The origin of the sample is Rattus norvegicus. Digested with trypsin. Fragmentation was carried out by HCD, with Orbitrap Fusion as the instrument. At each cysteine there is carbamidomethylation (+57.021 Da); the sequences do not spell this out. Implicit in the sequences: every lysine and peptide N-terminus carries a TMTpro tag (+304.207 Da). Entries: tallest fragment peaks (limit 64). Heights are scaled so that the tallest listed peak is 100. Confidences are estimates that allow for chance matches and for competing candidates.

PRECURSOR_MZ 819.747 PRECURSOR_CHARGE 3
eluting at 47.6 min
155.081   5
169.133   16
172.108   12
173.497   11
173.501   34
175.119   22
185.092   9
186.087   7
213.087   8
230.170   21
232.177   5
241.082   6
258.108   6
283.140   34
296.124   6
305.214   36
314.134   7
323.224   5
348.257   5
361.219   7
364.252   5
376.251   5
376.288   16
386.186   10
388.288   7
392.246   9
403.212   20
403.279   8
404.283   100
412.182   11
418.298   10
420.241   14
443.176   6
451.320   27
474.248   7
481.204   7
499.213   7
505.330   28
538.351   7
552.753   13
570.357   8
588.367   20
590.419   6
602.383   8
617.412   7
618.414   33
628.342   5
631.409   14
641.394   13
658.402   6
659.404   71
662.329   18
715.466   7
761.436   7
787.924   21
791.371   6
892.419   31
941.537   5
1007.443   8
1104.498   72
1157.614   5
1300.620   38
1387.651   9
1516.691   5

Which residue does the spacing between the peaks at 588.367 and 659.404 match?
Gap: 71.037 | Match: alanine (A) | Residue mass: 71.037

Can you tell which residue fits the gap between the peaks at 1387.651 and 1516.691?
The step is 129.040; glutamate (E) has residue mass 129.043 and matches it.

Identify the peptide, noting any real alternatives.
VPSAPGQESPVPDTESTAPMR
Estimated confidence: 99%

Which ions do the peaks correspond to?
155.08 → int(PG)
175.12 → y1
185.09 → int(PS)
186.09 → int(GQ)
213.09 → int(PD)
258.11 → int(QE)
283.14 → int(PGQ)
296.12 → int(ESP-H2O)
305.21 → intact tag
314.13 → int(ESP)
376.29 → a1
386.19 → y3-NH3
403.21 → y3
404.28 → b1
412.18 → int(PGQE)
443.18 → int(PDTE)
474.25 → y4
499.21 → int(PGQES)
552.75 → y10++
570.36 → b3-H2O
588.37 → b3
631.41 → a4
641.39 → b4-H2O
659.40 → b4
662.33 → y6
791.37 → y7
892.42 → y8
941.54 → b7
1007.44 → y9
1104.50 → y10
1157.61 → b9
1300.62 → y12
1387.65 → y13
1516.69 → y14

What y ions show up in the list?
y1, y3, y4, y6, y7, y8, y9, y10, y12, y13 and y14.